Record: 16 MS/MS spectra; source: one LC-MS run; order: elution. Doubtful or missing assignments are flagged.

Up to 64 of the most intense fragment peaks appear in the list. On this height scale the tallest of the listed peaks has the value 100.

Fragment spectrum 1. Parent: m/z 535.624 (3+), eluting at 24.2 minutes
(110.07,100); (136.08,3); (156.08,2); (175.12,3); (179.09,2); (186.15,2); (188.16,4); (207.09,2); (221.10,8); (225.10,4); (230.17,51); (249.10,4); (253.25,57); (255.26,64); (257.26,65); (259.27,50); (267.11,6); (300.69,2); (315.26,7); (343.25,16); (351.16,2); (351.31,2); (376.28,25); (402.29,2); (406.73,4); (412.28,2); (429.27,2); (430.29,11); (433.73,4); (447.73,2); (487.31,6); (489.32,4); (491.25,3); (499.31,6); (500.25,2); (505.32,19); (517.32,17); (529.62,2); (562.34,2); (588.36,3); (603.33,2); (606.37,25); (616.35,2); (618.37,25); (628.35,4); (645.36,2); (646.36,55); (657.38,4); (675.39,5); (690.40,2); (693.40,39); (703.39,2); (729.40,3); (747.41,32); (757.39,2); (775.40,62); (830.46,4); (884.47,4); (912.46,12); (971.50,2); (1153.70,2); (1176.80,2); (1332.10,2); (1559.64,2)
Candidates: {"(tmt)-LSSEEHSTEK(tmt)": "confident"}
Modified residues: a TMT 6/10/11-plex tag on the N-terminus and a TMT 6/10/11-plex tag on K10 | Matched intensity: 66%
Matched peaks:
ion	m/z
y(1)+	376.28
y(2)+	505.32
y(3)+	606.37
y(4)+	693.40
y(5)+	830.46
b(1)+	343.25
b(2)+	430.29
b(3)+	517.32
b(4)+	646.36
b(5)+	775.40
b(6)+	912.46
b(7)++	500.25
y(2)-H2O+	487.31
y(3)-H2O+	588.36
y(4)-H2O+	675.39
y(5)-H2O++	406.73
b(2)-H2O+	412.28
b(3)-H2O+	499.31
b(4)-H2O+	628.35
b(5)-H2O+	757.39
b(6)-H2O++	447.73
b(7)-H2O++	491.25
a(1)+	315.26
a(2)+	402.29
a(3)+	489.32
a(4)+	618.37
a(5)+	747.41
a(6)+	884.47
parent-H2O+++	529.62
internal HS-H2O	207.09
internal HS	225.10
internal EH-H2O	249.10
internal EH	267.11
imm H	110.07
intact tag	230.17

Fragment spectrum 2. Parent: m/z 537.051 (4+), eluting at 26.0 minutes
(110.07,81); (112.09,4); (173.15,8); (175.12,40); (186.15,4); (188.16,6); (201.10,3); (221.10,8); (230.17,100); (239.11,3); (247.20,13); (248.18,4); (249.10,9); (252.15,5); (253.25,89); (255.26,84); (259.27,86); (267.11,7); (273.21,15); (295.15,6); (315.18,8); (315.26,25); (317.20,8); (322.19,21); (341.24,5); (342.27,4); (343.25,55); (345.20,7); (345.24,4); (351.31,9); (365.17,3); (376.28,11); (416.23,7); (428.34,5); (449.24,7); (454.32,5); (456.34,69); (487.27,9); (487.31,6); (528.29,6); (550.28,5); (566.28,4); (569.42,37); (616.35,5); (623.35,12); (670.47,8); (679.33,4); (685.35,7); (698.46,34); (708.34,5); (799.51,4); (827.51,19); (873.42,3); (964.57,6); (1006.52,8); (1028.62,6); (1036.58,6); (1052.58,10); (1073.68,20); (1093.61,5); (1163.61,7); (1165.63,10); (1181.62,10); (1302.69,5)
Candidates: {"(tmt)-ILLEEH(ox)EK(tmt)ETHHR": "unlikely", "(tmt)-ILLEEHEK(tmt)ETH(ox)HR": "unlikely"}
These differ only in where the modification sits.
Matched peaks, assuming the first:
ion	m/z
y(1)+	175.12
y(3)+	449.24
y(4)+	550.28
y(5)+	679.33
y(6)+	1036.58
y(7)+	1165.63
b(1)+	343.25
b(2)+	456.34
b(3)+	569.42
b(4)+	698.46
b(5)+	827.51
y(2)-NH3+	295.15
a(1)+	315.26
a(2)+	428.34
a(4)+	670.47
a(5)+	799.51
internal EK(tmt)E	616.35
imm H	110.07
imm R-NH3	112.09
intact tag	230.17

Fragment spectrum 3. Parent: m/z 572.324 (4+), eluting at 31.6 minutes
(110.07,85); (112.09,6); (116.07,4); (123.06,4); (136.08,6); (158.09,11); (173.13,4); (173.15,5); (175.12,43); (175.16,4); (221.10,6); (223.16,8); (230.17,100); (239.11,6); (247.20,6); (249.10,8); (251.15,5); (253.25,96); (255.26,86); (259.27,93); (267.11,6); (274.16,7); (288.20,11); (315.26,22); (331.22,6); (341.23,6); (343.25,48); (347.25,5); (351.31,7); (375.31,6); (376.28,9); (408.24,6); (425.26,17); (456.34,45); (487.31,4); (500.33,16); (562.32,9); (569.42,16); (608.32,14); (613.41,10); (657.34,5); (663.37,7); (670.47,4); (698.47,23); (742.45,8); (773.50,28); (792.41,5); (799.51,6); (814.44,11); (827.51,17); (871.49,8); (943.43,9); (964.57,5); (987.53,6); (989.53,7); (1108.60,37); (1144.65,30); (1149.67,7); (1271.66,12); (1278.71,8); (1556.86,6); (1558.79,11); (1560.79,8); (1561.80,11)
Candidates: {"(tmt)-ILLEEHEK(tmt)ETHHRR with an M+1 precursor": "probable"}
Modified residues: a TMT 6/10/11-plex tag on the N-terminus and a TMT 6/10/11-plex tag on K8 | Matched intensity: 38%
Matched peaks:
ion	m/z
y(1)+	175.12
y(2)+	331.22
b(1)+	343.25
b(2)+	456.34
b(3)+	569.42
b(4)+	698.47
b(5)+	827.51
b(6)+	964.57
y(1)-NH3+	158.09
a(1)+	315.26
a(4)+	670.47
a(5)+	799.51
imm H	110.07
imm R-NH3	112.09
intact tag	230.17

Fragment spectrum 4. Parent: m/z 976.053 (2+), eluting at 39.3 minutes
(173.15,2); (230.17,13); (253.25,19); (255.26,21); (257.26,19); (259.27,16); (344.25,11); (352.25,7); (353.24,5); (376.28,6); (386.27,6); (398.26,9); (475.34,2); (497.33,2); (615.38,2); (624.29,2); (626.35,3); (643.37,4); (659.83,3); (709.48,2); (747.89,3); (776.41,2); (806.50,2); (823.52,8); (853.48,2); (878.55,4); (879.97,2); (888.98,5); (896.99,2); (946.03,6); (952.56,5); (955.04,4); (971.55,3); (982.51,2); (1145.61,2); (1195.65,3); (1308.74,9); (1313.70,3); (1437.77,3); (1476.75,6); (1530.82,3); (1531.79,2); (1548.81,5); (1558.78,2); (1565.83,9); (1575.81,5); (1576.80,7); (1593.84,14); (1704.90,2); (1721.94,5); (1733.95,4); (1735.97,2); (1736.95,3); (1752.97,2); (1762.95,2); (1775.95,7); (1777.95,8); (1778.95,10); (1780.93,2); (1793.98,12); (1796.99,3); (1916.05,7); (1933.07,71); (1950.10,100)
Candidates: unidentified

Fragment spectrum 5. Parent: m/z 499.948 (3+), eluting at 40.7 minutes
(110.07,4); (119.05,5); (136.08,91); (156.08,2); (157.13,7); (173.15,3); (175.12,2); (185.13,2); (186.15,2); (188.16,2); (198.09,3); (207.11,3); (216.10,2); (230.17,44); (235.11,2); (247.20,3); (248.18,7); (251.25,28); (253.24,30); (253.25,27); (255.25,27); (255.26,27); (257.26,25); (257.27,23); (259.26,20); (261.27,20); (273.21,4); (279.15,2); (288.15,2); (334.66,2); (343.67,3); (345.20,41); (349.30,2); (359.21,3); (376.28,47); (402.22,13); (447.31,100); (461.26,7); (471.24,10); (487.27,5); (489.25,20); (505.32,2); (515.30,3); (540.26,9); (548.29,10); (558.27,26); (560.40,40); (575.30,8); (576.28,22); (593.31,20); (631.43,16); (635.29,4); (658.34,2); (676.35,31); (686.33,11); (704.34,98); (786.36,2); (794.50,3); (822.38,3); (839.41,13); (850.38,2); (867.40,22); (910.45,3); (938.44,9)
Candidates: {"(tmt)-N(deam)GSSQYAIAK(tmt)": "confident"}
Modified residues: a TMT 6/10/11-plex tag on the N-terminus, deamidation on N1 and a TMT 6/10/11-plex tag on K10 | Matched intensity: 68%
Matched peaks:
ion	m/z
y(1)+	376.28
y(2)+	447.31
y(3)+	560.40
y(4)+	631.43
y(5)+	794.50
b(1)+	345.20
b(2)+	402.22
b(3)+	489.25
b(4)+	576.28
b(5)+	704.34
b(6)+	867.40
b(7)+	938.44
b(3)-H2O+	471.24
b(4)-H2O+	558.27
b(5)-H2O+	686.33
b(6)-NH3+	850.38
a(3)+	461.26
a(4)+	548.29
a(5)+	676.35
a(6)+	839.41
a(7)+	910.45
internal AI-CO	157.13
internal AI	185.13
internal SQ-H2O	198.09
internal YA-CO	207.11
internal SQ	216.10
internal YA	235.11
imm Y	136.08
intact tag	230.17

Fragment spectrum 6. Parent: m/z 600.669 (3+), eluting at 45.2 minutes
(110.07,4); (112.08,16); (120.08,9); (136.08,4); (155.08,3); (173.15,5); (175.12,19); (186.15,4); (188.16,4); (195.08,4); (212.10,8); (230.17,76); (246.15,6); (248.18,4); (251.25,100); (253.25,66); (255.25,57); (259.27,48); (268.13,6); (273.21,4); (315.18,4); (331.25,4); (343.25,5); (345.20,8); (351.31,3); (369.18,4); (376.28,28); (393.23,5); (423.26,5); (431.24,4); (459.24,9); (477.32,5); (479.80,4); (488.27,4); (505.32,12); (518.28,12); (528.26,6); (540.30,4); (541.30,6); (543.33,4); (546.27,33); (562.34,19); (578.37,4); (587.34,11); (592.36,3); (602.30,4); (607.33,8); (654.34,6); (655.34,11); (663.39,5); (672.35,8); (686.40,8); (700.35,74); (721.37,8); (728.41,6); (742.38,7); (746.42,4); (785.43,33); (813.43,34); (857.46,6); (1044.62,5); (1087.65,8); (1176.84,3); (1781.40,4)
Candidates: {"(tmt)-DNSPGLLQT(-h2o)TGEK(tmt)": "probable"}
Modified residues: a TMT 6/10/11-plex tag on the N-terminus, dehydration on T9 and a TMT 6/10/11-plex tag on K13 | Matched intensity: 41%
Matched peaks:
ion	m/z
y(1)+	376.28
y(2)+	505.32
y(3)+	562.34
y(4)+	663.39
y(5)+	746.42
b(1)+	345.20
b(2)+	459.24
b(3)+	546.27
b(5)+	700.35
b(6)+	813.43
y(6)-NH3+	857.46
b(3)-H2O+	528.26
a(2)+	431.24
a(3)+	518.28
a(5)+	672.35
a(6)+	785.43
intact tag	230.17

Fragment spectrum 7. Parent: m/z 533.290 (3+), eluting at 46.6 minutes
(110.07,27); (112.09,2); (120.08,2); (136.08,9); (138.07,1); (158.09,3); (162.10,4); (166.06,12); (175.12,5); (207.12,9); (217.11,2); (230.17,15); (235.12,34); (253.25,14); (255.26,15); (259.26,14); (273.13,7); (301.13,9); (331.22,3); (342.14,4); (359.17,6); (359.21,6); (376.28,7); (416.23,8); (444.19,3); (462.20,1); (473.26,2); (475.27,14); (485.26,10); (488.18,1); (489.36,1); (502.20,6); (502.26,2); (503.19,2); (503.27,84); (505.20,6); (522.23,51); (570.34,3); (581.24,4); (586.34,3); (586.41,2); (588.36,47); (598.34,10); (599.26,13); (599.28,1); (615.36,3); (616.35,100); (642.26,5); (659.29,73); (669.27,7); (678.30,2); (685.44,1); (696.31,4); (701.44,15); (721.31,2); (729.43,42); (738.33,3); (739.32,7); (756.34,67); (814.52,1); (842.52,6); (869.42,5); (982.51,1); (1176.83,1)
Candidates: {"(tmt)-EGSLLLPHYN(-nh3)SR": "unlikely", "(tmt)-EGSILLPHYN(-nh3)SR": "unlikely"}
These differ only by I and L, which have the same mass.
Matched peaks, assuming the first:
ion	m/z
y(1)+	175.12
y(3)+	359.17
y(4)+	522.23
y(5)+	659.29
y(6)+	756.34
y(7)+	869.42
y(8)+	982.51
b(1)+	359.21
b(2)+	416.23
b(3)+	503.27
b(4)+	616.35
b(5)+	729.43
b(6)+	842.52
y(1)-NH3+	158.09
y(3)-NH3+	342.14
y(4)-NH3+	505.20
y(5)-NH3+	642.26
y(6)-H2O+	738.33
y(6)-NH3+	739.32
b(3)-H2O+	485.26
b(4)-H2O+	598.34
a(1)+	331.22
a(3)+	475.27
a(4)+	588.36
a(5)+	701.44
a(6)+	814.52
internal PH-CO	207.12
internal PH	235.12
internal HY-CO	273.13
internal HY	301.13
imm H	110.07
imm R-NH3	112.09
imm Y	136.08
intact tag	230.17

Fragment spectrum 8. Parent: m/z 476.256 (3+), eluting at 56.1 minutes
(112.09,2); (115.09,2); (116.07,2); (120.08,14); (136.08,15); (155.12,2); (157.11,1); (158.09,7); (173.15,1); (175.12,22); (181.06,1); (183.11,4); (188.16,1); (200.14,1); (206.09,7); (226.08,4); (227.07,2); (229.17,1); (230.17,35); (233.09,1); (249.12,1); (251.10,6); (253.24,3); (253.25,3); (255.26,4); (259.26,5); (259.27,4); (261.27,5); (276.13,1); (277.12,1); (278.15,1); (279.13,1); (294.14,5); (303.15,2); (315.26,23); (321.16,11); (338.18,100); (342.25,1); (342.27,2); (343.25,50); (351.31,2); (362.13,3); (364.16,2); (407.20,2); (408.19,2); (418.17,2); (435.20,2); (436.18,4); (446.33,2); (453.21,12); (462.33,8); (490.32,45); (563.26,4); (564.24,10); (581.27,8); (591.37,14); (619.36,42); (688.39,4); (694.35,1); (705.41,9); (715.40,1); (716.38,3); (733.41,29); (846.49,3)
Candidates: {"(tmt)-IFENLQN(deam)YR": "possible", "(tmt)-LFENLQN(deam)YR": "possible"}
These differ only by I and L, which have the same mass.
Matched peaks, assuming the first:
ion	m/z
y(1)+	175.12
y(2)+	338.18
y(3)+	453.21
y(4)+	581.27
y(5)+	694.35
b(1)+	343.25
b(2)+	490.32
b(3)+	619.36
b(4)+	733.41
b(5)+	846.49
y(1)-H2O+	157.11
y(1)-NH3+	158.09
y(2)-NH3+	321.16
y(3)-H2O+	435.20
y(3)-NH3+	436.18
y(4)-H2O+	563.26
y(4)-NH3+	564.24
b(4)-H2O+	715.40
b(4)-NH3+	716.38
a(1)+	315.26
a(2)+	462.33
a(3)+	591.37
a(4)+	705.41
internal FE-CO	249.12
internal FE	277.12
imm R-NH3	112.09
imm F	120.08
imm Y	136.08
intact tag	230.17

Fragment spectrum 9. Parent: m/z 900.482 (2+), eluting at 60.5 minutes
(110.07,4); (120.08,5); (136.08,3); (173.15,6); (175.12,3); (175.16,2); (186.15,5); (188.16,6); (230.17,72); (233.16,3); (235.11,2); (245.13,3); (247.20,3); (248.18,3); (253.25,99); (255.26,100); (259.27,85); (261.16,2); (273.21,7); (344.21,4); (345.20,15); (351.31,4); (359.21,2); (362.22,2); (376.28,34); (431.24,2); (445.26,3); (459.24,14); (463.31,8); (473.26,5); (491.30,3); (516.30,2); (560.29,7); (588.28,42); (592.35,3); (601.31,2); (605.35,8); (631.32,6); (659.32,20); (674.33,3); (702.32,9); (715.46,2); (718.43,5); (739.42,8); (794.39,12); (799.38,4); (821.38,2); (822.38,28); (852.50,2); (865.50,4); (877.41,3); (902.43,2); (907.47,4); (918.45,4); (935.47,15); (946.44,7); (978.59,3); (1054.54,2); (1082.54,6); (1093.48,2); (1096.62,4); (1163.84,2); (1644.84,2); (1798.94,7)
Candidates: {"(tmt)-N(deam)NEAYLFINDK(tmt)": "possible", "(tmt)-NN(deam)EAYLFINDK(tmt)": "possible"}
These differ only in where the modification sits.
Matched peaks, assuming the first:
ion	m/z
y(1)+	376.28
y(2)+	491.30
y(3)+	605.35
y(4)+	718.43
y(5)+	865.50
y(6)+	978.59
b(1)+	345.20
b(2)+	459.24
b(3)+	588.28
b(4)+	659.32
b(5)+	822.38
b(6)+	935.47
b(7)+	1082.54
a(2)+	431.24
a(3)+	560.29
a(4)+	631.32
a(5)+	794.39
a(6)+	907.47
a(7)+	1054.54
imm F	120.08
imm Y	136.08
intact tag	230.17

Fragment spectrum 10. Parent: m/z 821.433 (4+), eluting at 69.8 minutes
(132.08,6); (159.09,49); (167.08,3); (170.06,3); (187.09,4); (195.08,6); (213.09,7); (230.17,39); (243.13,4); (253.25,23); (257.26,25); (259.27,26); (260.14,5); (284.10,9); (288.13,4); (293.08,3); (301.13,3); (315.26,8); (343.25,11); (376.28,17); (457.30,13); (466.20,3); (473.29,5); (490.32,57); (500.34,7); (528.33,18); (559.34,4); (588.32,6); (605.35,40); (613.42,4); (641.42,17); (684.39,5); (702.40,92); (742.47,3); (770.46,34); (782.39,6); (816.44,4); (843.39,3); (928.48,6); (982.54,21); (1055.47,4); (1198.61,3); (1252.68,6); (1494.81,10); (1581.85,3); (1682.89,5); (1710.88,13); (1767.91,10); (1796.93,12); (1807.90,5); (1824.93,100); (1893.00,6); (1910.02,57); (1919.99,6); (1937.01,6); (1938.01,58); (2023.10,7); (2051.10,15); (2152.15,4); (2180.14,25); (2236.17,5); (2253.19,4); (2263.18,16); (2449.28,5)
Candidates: {"(tmt)-LNALEPDNRIESEGGLIETWNPN(deam)NK(tmt)": "confident"}
Modified residues: a TMT 6/10/11-plex tag on the N-terminus, deamidation on N23 and a TMT 6/10/11-plex tag on K25 | Matched intensity: 83%
Matched peaks:
ion	m/z
y(1)+	376.28
y(2)+	490.32
y(3)+	605.35
y(4)+	702.40
y(5)+	816.44
b(1)+	343.25
b(2)+	457.30
b(3)+	528.33
b(4)+	641.42
b(5)+	770.46
b(7)+	982.54
b(9)+	1252.68
b(11)+	1494.81
b(12)+	1581.85
b(13)+	1710.88
b(14)+	1767.91
b(15)+	1824.93
b(16)+	1938.01
b(17)+	2051.10
b(18)+	2180.14
y(2)-NH3+	473.29
y(3)-NH3+	588.32
y(4)-H2O+	684.39
b(15)-NH3+	1807.90
b(16)-H2O+	1919.99
b(19)-H2O+	2263.18
a(1)+	315.26
a(3)+	500.34
a(4)+	613.42
a(5)+	742.47
a(13)+	1682.89
a(15)+	1796.93
a(16)+	1910.02
a(17)+	2023.10
a(18)+	2152.15
internal PD	213.09
internal LE	243.13
internal TW-CO	260.14
internal TW	288.13
internal WN	301.13
imm W	159.09
intact tag	230.17

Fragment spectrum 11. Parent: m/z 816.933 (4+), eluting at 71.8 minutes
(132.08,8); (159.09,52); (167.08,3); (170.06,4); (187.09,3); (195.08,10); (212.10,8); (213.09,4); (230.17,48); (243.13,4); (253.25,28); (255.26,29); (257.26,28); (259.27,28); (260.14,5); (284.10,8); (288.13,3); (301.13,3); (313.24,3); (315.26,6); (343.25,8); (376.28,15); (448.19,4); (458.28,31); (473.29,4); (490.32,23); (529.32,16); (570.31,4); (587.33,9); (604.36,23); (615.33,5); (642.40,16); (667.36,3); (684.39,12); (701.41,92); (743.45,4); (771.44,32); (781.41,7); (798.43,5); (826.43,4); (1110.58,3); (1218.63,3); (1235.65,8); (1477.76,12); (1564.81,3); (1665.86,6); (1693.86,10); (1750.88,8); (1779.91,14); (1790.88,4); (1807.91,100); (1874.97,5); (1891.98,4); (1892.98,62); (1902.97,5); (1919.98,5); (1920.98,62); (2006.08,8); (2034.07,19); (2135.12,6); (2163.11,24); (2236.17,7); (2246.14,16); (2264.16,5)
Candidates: {"(tmt)-LDALEPD(-h2o)NRIESEGGLIETWNPNNK(tmt)": "probable"}
Modified residues: a TMT 6/10/11-plex tag on the N-terminus, dehydration on D7 and a TMT 6/10/11-plex tag on K25 | Matched intensity: 80%
Matched peaks:
ion	m/z
y(1)+	376.28
y(2)+	490.32
y(3)+	604.36
y(4)+	701.41
b(1)+	343.25
b(2)+	458.28
b(3)+	529.32
b(4)+	642.40
b(5)+	771.44
b(9)+	1235.65
b(12)+	1564.81
b(13)+	1693.86
b(14)+	1750.88
b(15)+	1807.91
b(16)+	1920.98
b(17)+	2034.07
b(18)+	2163.11
b(19)+	2264.16
y(2)-NH3+	473.29
y(3)-NH3+	587.33
y(4)-NH3+	684.39
y(5)-NH3+	798.43
b(9)-NH3+	1218.63
b(15)-NH3+	1790.88
b(16)-H2O+	1902.97
b(19)-H2O+	2246.14
a(1)+	315.26
a(5)+	743.45
a(13)+	1665.86
a(15)+	1779.91
a(16)+	1892.98
a(17)+	2006.08
a(18)+	2135.12
a(19)+	2236.17
internal PD(-h2o)-CO	167.08
internal PD(-h2o)	195.08
internal NP	212.10
internal LE	243.13
internal TW-CO	260.14
internal TW	288.13
internal WN	301.13
imm W	159.09
intact tag	230.17

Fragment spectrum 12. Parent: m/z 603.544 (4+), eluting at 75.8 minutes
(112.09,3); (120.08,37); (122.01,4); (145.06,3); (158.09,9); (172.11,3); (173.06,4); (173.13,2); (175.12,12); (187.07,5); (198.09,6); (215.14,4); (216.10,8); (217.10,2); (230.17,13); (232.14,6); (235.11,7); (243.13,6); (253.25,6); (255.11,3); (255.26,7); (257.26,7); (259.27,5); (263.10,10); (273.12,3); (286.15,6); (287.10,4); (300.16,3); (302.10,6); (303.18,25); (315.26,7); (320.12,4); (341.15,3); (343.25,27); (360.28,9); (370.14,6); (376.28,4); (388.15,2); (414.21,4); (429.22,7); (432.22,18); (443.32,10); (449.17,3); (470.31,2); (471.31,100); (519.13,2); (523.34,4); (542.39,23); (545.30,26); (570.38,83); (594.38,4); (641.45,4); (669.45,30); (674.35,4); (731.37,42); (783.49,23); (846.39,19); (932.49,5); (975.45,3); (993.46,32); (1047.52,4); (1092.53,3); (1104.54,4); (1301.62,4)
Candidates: {"[+229.1629]-LQVVNC[+45.9877]N[+0.9840]GNTVFDGELEAGR": "probable"}
Matched peaks:
ion	m/z
y(1)+	175.12
y(2)+	232.14
y(3)+	303.18
y(4)+	432.22
y(5)+	545.30
y(6)+	674.35
y(7)+	731.37
y(8)+	846.39
y(9)+	993.46
y(10)+	1092.53
b(1)+	343.25
b(2)+	471.31
b(3)+	570.38
b(4)+	669.45
b(5)+	783.49
b(6)+	932.49
b(7)+	1047.52
b(8)+	1104.54
y(1)-NH3+	158.09
y(3)-NH3+	286.15
y(4)-H2O+	414.21
y(9)-H2O+	975.45
b(10)-H2O+	1301.62
a(1)+	315.26
a(2)+	443.32
a(3)+	542.39
a(4)+	641.45
internal N[+0.9840]G-CO	145.06
internal N[+0.9840]G	173.06
internal GE	187.07
internal NT-H2O	198.09
internal EL-CO	215.14
internal NT	216.10
internal FD-CO	235.11
internal EL	243.13
internal GNT-H2O	255.11
internal FD	263.10
internal GNT	273.12
internal N[+0.9840]GN	287.10
internal GEL	300.16
internal DGE	302.10
internal FDG	320.12
internal N[+0.9840]GNT	388.15
internal FDGE	449.17
imm R-NH3	112.09
imm F	120.08
intact tag	230.17

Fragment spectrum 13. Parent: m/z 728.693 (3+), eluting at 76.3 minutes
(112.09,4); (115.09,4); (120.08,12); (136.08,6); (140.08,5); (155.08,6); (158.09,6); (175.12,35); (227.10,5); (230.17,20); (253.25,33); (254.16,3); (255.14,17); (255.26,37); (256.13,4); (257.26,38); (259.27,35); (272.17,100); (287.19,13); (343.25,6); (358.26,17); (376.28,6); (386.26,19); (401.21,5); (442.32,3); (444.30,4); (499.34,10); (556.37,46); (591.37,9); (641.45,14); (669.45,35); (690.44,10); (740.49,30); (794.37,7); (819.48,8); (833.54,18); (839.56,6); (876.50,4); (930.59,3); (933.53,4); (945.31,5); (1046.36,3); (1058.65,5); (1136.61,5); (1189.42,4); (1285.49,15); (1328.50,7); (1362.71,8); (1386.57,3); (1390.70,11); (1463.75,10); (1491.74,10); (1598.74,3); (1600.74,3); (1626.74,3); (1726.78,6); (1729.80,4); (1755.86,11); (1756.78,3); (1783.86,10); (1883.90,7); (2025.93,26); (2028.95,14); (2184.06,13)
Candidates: {"(tmt)-GVLGLAVPGC(mmts)PETYEEPR plus a sodium ion in place of a proton (+21.982 Da), site not determined": "possible"}
Matched peaks:
ion	m/z
y(1)+	175.12
y(2)+	272.17
y(3)+	401.21
y(6)+	794.37
b(1)+	287.19
b(2)+	386.26
b(3)+	499.34
b(4)+	556.37
b(5)+	669.45
b(6)+	740.49
b(7)+	839.56
b(12)+	1390.70
b(15)+	1783.86
y(1)-NH3+	158.09
y(2)-H2O+	254.16
y(2)-NH3+	255.14
y(11)-NH3+	1328.50
a(2)+	358.26
a(5)+	641.45
a(12)+	1362.71
a(15)+	1755.86
parent+	2184.06
internal PG	155.08
internal EP	227.10
imm R-NH3	112.09
imm Y	136.08
intact tag	230.17

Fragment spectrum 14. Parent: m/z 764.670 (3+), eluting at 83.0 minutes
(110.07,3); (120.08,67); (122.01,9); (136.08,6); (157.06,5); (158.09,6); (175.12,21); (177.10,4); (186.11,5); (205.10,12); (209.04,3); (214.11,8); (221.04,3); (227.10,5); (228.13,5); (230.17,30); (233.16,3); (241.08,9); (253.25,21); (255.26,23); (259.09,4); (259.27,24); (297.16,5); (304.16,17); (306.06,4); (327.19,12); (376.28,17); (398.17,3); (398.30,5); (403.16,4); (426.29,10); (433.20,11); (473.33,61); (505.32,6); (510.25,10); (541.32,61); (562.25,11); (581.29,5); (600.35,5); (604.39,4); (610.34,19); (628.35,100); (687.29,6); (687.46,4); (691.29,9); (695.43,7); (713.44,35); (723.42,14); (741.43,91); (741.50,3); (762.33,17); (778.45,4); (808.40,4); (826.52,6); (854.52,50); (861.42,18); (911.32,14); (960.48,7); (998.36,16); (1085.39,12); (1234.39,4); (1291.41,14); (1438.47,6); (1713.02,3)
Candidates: {"[+229.1629]-PVDSIIFGC[+45.9877]SSC[+45.9877]AEEEER": "probable"}
Matched peaks:
ion	m/z
y(1)+	175.12
y(2)+	304.16
y(3)+	433.20
y(4)+	562.25
y(5)+	691.29
y(6)+	762.33
y(7)+	911.32
y(8)+	998.36
y(9)+	1085.39
y(10)+	1234.39
y(11)+	1291.41
y(12)+	1438.47
b(2)+	426.29
b(3)+	541.32
b(4)+	628.35
b(5)+	741.43
b(6)+	854.52
y(1)-NH3+	158.09
b(4)-H2O+	610.34
b(5)-H2O+	723.42
a(2)+	398.30
a(4)+	600.35
a(5)+	713.44
a(6)+	826.52
internal FG-CO	177.10
internal FG	205.10
internal C[+45.9877]A	221.04
internal EE-H2O	241.08
internal EE	259.09
imm F	120.08
intact tag	230.17

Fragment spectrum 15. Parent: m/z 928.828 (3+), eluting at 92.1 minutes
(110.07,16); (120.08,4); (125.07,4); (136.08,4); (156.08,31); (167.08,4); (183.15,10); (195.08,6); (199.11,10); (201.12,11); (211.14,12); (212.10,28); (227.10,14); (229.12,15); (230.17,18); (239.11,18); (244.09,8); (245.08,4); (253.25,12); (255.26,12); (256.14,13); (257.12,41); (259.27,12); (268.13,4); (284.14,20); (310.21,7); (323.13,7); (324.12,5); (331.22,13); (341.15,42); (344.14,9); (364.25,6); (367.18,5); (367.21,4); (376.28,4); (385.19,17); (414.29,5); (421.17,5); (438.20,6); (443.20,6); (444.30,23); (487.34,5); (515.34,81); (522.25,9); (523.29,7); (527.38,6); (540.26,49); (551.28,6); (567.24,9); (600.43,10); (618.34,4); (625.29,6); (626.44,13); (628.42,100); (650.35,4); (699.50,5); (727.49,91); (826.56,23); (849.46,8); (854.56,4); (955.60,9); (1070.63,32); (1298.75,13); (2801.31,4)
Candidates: {"(tmt)-TLAIVVEDIDAPEPNEPLVPWTH": "confident"}
Modified residues: a TMT 6/10/11-plex tag on the N-terminus | Matched intensity: 87%
Matched peaks:
ion	m/z
y(1)+	156.08
y(2)+	257.12
y(3)+	443.20
y(4)+	540.26
y(7)+	849.46
b(1)+	331.22
b(2)+	444.30
b(3)+	515.34
b(4)+	628.42
b(5)+	727.49
b(6)+	826.56
b(7)+	955.60
b(8)+	1070.63
b(10)+	1298.75
y(2)-H2O+	239.11
y(4)-H2O+	522.25
a(3)+	487.34
a(4)+	600.43
a(5)+	699.50
internal PL-CO	183.15
internal PE-CO	199.11
internal VE-CO	201.12
internal PL	211.14
internal PN	212.10
internal PE	227.10
internal VE	229.12
internal NE	244.09
internal ED	245.08
internal PW-CO	256.14
internal PW	284.14
internal PLV	310.21
internal EPN-H2O	323.13
internal EPN	341.15
internal VED	344.14
internal PWT-H2O	367.18
internal PWT	385.19
internal PEPN	438.20
internal PNEPL	551.28
internal PEPNE	567.24
internal PNEPLV	650.35
imm H	110.07
intact tag	230.17

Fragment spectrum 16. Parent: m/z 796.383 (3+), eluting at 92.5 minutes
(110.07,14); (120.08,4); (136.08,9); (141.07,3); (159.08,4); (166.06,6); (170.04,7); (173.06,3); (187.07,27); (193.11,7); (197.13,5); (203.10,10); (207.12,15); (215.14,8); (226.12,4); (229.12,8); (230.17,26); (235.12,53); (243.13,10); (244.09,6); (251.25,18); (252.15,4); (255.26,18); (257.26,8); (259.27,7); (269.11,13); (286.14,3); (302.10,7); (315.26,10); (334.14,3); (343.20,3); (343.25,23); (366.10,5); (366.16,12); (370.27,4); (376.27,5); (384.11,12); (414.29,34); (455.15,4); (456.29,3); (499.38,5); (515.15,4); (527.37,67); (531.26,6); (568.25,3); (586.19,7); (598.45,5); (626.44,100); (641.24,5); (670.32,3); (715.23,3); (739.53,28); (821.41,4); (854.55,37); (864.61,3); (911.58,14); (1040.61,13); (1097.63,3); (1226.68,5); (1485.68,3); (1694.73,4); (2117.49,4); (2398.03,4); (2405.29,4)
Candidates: {"[+229.1629]-IALVIDGEGELEMAC[+45.9877]PHMPS": "probable"}
Matched peaks:
ion	m/z
y(2)+	203.10
y(3)+	334.14
y(5)+	568.25
b(1)+	343.25
b(2)+	414.29
b(3)+	527.37
b(4)+	626.44
b(5)+	739.53
b(6)+	854.55
b(7)+	911.58
b(8)+	1040.61
b(9)+	1097.63
b(10)+	1226.68
a(1)+	315.26
a(3)+	499.38
a(4)+	598.45
internal GE-CO	159.08
internal DG	173.06
internal GE	187.07
internal PH-CO	207.12
internal EL-CO	215.14
internal ID	229.12
internal PH	235.12
internal EL	243.13
internal GEG	244.09
internal HM	269.11
internal IDG	286.14
internal DGE	302.10
internal PHM	366.16
internal C[+45.9877]PH	384.11
internal AC[+45.9877]PH	455.15
internal C[+45.9877]PHM	515.15
imm H	110.07
intact tag	230.17

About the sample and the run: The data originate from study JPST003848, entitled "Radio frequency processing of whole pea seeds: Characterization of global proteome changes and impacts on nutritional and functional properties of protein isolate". Source species: Lathyrus oleraceus subsp. oleraceus. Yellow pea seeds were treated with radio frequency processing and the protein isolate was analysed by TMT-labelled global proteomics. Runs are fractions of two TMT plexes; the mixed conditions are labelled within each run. Enzyme used for proteolysis: trypsin. These spectra were measured on Q Exactive.